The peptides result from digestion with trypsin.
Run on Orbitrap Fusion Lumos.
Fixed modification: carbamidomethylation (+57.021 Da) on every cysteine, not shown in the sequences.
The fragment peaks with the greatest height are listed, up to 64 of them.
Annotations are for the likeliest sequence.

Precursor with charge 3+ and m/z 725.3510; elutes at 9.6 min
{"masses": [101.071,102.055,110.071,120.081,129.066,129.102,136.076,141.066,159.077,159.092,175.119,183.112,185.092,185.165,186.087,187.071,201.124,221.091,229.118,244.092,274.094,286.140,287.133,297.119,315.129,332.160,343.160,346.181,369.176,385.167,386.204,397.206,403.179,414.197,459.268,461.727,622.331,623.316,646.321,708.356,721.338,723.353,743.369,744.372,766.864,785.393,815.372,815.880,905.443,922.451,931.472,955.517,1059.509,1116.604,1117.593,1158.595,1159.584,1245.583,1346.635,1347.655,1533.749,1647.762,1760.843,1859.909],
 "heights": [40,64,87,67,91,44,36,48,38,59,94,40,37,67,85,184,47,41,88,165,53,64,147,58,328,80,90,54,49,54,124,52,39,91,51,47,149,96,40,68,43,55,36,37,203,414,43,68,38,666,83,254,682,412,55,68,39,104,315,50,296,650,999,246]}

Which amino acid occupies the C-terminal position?
Arginine (R).

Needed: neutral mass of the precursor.
Subtract 1.00728 from the m/z and multiply the result by 3: 2173.031 Da.

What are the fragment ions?
- 101.071: a_2
- 102.055: Imm-E
- 110.071: Imm-H
- 129.066: b_2
- 136.076: Imm-Y
- 159.077: internal-GE-CO
- 159.092: Imm-W
- 175.119: y_1
- 183.112: internal-VT-H2O
- 186.087: b_3
- 187.071: internal-GE
- 201.124: internal-VT
- 229.118: internal-EV
- 244.092: internal-GGE
- 286.140: internal-GEV
- 287.133: a_4
- 297.119: b_4-H2O
- 315.129: b_4
- 343.160: internal-GGEV
- 346.181: y_3
- 386.204: a_5
- 403.179: internal-DSVT
- 414.197: b_5
- 459.268: y_4
- 461.727: y_7++
- 622.331: y_5
- 723.353: y_11++
- 766.864: y_12++
- 785.393: y_6
- 815.372: y_13-H2O++
- 815.880: y_13-NH3++
- 922.451: y_7
- 1059.509: y_8
- 1245.583: y_9
- 1346.635: y_10
- 1647.762: y_13
- 1760.843: y_14
- 1859.909: y_15

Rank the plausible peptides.
  AGGEVIDSVTWHHYYLNGR (confidence 99%)

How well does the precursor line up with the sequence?
Referenced to the computed m/z of 725.3520, the error is -1.3 ppm.

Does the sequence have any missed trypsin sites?
None.

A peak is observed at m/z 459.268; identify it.
The ion at m/z 459.268 is y_4, corresponding to the last 4 residues (LNGR), charge 1+.